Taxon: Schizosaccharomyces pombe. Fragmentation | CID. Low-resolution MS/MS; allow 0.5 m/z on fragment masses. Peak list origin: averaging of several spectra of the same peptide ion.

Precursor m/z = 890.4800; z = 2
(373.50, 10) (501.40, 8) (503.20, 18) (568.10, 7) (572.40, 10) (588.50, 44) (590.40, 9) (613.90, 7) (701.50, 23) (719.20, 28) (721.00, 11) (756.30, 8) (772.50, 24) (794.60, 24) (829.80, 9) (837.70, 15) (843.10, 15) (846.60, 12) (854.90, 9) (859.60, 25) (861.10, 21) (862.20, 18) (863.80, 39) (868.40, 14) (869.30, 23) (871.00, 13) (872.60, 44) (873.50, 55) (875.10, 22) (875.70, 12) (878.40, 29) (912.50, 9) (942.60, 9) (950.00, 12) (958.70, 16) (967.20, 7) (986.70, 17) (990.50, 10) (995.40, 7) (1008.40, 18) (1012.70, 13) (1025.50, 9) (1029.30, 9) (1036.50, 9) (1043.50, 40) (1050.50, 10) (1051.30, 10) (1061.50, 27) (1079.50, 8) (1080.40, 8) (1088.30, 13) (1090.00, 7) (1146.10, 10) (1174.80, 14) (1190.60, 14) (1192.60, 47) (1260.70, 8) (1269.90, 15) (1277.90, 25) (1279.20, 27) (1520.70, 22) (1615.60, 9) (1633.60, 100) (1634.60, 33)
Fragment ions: 373.50 = y3+ +LIK, 501.40 = y4+ +Q, 588.50 = y5+ +S, 701.50 = y6+ +L, 772.50 = y7+ +A, 873.50 = y8+ +T, 986.70 = y9+ +L, 1043.50 = y10+ +G, 1190.60 = y11+ +F, 1277.90 = y12+ +S, 721.00 = y13++ +Y, 503.20 = b4+, 590.40 = b5+ +S, 1008.40 = b9+, 1079.50 = b10+ +A, 1192.60 = b11+ +L, 1520.70 = b14+ +SQL, 1633.60 = b15+ +I, 1260.70 = y12-NH3+, 572.40 = b5-H2O+, 719.20 = b6-H2O+, 990.50 = b9-H2O+, 1061.50 = b10-H2O+, 1634.60 = b15+ M+1
Candidates, best first:
1) E(-18.01)DIYSFGLTALSQLIK (confident, 99%)
Modifications: cyclisation to pyroglutamate on E1
Molecular formula: C83H130N18O25
Monoisotopic mass: 1778.9455 Da
Explained intensity: 51%
Backbone bonds with an ion: 13 of 15